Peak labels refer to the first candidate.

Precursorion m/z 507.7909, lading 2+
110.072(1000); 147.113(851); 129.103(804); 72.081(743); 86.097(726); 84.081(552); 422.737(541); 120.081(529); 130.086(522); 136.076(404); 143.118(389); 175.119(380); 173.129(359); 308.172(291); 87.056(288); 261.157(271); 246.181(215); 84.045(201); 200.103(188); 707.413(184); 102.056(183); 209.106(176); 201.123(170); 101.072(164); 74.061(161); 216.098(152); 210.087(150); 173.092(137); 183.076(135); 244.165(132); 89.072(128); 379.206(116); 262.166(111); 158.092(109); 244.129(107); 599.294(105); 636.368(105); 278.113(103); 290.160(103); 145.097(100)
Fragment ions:
y1+	147.113
y2+	246.181
y5+	636.368
y6+	707.413
y7++	422.737
b3+	308.172
b4+	379.206
y1-H2O+	129.103
y1-NH3+	130.086
b3-H2O+	290.160
a2+	143.118
internal YN	278.113
Imm-V	72.081
Imm-K-NH3	84.081
Imm-L/I	86.097
Imm-N	87.056
Imm-H	110.072
Imm-Y	136.076
Rank 1: AVHALYNVK
Conf.: 0.99
Precursor error: +1.4 ppm | Matched intensity: 66% | Cleavages seen: 5 of 8 | Precursor neutral mass: 1013.567 Da | Order taken from the database: A1-V2, L5-N7

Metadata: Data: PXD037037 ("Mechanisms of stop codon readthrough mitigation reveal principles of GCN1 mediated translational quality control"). Organisms in this study: Caenorhabditis elegans and Homo sapiens. Digest: trypsin. The instrument was Q Exactive HF, and the fragmentation method was HCD.